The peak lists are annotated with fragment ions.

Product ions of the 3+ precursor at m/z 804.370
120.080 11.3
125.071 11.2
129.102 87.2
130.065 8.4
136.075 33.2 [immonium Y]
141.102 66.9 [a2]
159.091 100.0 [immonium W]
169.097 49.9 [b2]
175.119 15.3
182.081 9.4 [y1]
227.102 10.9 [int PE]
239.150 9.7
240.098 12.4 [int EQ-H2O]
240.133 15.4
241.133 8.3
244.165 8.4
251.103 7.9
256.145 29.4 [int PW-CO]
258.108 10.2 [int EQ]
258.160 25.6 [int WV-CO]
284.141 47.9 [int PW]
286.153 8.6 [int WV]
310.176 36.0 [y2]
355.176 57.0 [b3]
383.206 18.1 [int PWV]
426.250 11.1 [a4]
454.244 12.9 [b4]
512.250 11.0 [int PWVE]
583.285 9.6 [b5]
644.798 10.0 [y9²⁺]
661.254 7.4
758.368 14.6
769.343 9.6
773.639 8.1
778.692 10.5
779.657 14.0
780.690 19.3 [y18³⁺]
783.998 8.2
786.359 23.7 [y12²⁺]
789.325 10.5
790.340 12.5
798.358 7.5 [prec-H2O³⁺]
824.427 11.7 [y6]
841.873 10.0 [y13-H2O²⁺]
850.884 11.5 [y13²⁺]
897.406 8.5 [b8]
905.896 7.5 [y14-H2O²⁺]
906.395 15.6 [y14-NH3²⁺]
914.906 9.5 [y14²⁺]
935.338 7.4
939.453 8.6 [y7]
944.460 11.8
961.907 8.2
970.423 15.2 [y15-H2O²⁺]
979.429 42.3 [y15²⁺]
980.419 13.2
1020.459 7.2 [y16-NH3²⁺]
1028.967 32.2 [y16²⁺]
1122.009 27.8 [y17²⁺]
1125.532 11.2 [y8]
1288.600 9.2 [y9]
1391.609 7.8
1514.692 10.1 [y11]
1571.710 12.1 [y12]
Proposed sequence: APWVEQEGPEYWDRETQKY
Confidence in the match: 99%
Modifications: none; Theoretical neutral mass: 2410.0866 Da; Share of listed intensity explained: 73%; Backbone bonds with an ion: 14 of 18; Source protein: HLA class I histocompatibility antigen, C alpha chain (HLA-C, P10321); Position in protein: 73-91; Neutral mass: 2410.088 Da; Stretches of unproven order: P9-E10, R14-Q17

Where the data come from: The analysed material came from Homo sapiens. Sample details: material: urine; clinical group: healthy; extract: protein fraction (ultrafiltration retentate, digested); fraction: fraction 6; method: LC-MS/MS, Q Exactive. Fragmentation: HCD.